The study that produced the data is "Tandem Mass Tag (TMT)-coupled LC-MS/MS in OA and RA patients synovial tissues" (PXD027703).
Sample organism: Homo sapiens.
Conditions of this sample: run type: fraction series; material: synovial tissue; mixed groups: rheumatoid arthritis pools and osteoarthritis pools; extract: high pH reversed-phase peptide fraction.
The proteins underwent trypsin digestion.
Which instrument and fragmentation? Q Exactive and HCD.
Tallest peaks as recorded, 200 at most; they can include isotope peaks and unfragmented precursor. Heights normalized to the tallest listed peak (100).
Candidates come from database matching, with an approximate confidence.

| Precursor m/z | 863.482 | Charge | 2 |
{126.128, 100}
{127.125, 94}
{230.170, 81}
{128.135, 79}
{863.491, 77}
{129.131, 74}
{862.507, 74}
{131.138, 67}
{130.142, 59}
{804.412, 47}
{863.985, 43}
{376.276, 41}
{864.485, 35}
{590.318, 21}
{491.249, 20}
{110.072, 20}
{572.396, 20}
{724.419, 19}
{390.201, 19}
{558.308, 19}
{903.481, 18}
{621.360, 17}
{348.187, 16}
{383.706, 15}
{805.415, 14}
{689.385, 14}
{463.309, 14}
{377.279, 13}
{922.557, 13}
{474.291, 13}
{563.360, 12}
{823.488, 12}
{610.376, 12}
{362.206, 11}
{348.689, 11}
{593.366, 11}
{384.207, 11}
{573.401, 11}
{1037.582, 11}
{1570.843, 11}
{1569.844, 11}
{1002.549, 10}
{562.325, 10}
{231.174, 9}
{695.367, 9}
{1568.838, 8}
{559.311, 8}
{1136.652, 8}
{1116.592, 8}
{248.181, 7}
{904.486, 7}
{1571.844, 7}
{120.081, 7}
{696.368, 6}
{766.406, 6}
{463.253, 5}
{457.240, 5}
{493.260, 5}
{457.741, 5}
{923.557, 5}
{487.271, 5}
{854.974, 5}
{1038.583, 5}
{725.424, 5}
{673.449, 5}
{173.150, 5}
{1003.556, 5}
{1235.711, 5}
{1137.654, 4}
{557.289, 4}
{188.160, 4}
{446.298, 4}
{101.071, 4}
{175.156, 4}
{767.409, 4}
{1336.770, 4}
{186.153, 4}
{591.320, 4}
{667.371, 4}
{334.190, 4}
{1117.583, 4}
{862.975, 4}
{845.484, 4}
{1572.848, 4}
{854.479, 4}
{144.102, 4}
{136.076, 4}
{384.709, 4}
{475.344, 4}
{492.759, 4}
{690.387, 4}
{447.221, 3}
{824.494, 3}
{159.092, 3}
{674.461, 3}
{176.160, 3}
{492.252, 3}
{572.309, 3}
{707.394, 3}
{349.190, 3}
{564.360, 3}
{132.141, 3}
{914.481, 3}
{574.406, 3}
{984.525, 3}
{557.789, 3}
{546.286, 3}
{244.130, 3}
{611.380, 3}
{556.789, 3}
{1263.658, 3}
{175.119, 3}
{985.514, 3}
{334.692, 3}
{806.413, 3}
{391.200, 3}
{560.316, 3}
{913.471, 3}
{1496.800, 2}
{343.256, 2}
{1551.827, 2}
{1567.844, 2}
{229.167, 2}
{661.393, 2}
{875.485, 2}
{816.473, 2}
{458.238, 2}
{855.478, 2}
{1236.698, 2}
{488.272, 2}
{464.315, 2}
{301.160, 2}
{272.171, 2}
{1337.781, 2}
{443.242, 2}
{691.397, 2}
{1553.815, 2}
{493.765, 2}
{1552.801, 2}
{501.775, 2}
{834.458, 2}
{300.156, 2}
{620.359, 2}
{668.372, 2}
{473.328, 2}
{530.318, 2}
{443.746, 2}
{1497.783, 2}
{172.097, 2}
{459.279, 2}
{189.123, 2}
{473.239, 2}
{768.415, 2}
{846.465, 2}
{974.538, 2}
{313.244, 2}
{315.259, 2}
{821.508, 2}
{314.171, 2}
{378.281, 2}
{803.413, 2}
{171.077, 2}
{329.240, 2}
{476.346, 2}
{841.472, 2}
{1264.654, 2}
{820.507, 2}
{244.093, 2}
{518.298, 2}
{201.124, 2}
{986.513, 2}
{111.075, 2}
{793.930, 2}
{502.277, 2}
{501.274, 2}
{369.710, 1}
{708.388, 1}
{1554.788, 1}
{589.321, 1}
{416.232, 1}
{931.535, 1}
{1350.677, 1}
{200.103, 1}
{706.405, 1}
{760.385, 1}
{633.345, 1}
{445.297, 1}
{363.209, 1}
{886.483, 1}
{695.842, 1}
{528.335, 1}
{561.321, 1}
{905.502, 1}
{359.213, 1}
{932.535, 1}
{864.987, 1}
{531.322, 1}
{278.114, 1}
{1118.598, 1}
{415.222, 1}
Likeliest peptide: [+229.1629]-C[+57.0215]TVVDVVNFSK[+229.1629] [very high]
Calculated mass: 1724.9537 Da; Share of listed intensity explained: 58%; Cleavages seen: 10 of 10; From protein: Fibromodulin (FMOD, Q06828); Precursor neutral mass: 1724.949 Da; Specificity: one end was not made by the enzyme; Order taken from the database: none
Matched peaks:
126.13	reporter
127.13	reporter
230.17	tag ion
128.14	reporter
129.13	reporter
131.14	reporter
130.14	reporter
804.41	b5+
376.28	y1+
590.32	b3+
491.25	b2+
724.42	y4+
390.20	b1+
903.48	b6+
805.42	b5+ iso1
689.39	b4+
463.31	y2+
377.28	y1+ iso1
922.56	y6+
823.49	y5+
610.38	y3+
362.21	a1+
1037.58	y7+
1002.55	b7+
562.33	a3+
231.17	tag ion iso1
1136.65	y8+
1116.59	b8+
904.49	b6+ iso1
120.08	imm(F)
463.25	a2+
923.56	y6+ iso1
854.97	precursor-NH3++
1038.58	y7+ iso1
725.42	y4+ iso1
1003.56	b7+ iso1
1235.71	y9+
1137.65	y8+ iso1
1336.77	y10+
591.32	b3+ iso1
854.48	precursor-H2O++
690.39	b4+ iso1
824.49	y5+ iso1
492.25	b2+ iso1
572.31	b3-H2O+
707.39	y4-NH3+
132.14	reporter iso1
611.38	y3+ iso1
1263.66	b9+
806.41	b5+ iso2
661.39	a4+
875.49	a6+
855.48	precursor-NH3++ iso1
464.32	y2+ iso1
1337.78	y10+ iso1
691.40	b4+ iso2
473.24	b2-H2O+
314.17	internal VVD
378.28	y1+ iso2
1264.65	b9+ iso1
201.12	internal TV
706.41	y4-H2O+
445.30	y2-H2O+
363.21	a1+ iso1
415.22	internal TVVD